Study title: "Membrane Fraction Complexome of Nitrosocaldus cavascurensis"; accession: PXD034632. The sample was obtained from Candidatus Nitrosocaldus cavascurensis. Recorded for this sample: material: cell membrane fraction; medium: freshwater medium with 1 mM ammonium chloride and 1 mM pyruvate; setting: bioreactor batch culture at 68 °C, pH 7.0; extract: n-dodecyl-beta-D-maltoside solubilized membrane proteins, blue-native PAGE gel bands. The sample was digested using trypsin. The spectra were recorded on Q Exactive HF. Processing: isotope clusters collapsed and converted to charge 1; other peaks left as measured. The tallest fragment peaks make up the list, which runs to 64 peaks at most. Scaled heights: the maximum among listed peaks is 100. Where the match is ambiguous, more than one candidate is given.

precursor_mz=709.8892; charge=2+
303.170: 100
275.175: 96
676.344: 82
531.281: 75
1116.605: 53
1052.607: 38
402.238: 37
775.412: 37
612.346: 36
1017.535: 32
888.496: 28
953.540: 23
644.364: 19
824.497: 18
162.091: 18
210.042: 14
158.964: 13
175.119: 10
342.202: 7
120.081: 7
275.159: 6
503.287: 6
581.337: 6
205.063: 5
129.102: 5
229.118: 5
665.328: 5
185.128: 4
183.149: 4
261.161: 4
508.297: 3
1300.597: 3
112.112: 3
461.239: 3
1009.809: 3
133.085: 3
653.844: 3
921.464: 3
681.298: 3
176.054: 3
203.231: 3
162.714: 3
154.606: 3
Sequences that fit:
* [+26.0157]-LYVELVPEM[+15.9949]KR: highly likely, 85%
* another sequence or form: less likely, 15%
PTMs: an acetaldehyde adduct on the N-terminus and oxidation on M9
Error: -0.1 ppm
Intensity explained: 85%
Cleavages seen: 6 of 10
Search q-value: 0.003
Protein match: Putative S-layer domain protein (NCAV_1577, A0A2K5ASX3)
Location: 45-55
Protein's organism: Candidatus Nitrosocaldus
Fragment assignments:
303.170: 100 (b2)
275.175: 96 (a2)
676.344: 82 (y5)
531.281: 75 (b4)
1116.605: 53 (y9)
1052.607: 38 (y9-CH4SO)
402.238: 37 (b3)
775.412: 37 (y6)
612.346: 36 (y5-CH4SO)
1017.535: 32 (y8)
888.496: 28 (y7)
953.540: 23 (y8-CH4SO)
644.364: 19 (b5)
824.497: 18 (y7-CH4SO)
162.091: 18 (?)
210.042: 14 (?)
158.964: 13 (?)
175.119: 10 (y1)
342.202: 7 (int. VEL)
120.081: 7 (?)
275.159: 6 (?)
503.287: 6 (a4)
581.337: 6 (?)
205.063: 5 (?)
129.102: 5 (?)
229.118: 5 (int. VE)
665.328: 5 (?)
185.128: 4 (?)
183.149: 4 (?)
261.161: 4 (?)
508.297: 3 (?)
1300.597: 3 (?)
112.112: 3 (a1)
461.239: 3 (?)
1009.809: 3 (?)
133.085: 3 (?)
653.844: 3 (?)
921.464: 3 (?)
681.298: 3 (?)
176.054: 3 (?)
203.231: 3 (?)
162.714: 3 (?)
154.606: 3 (?)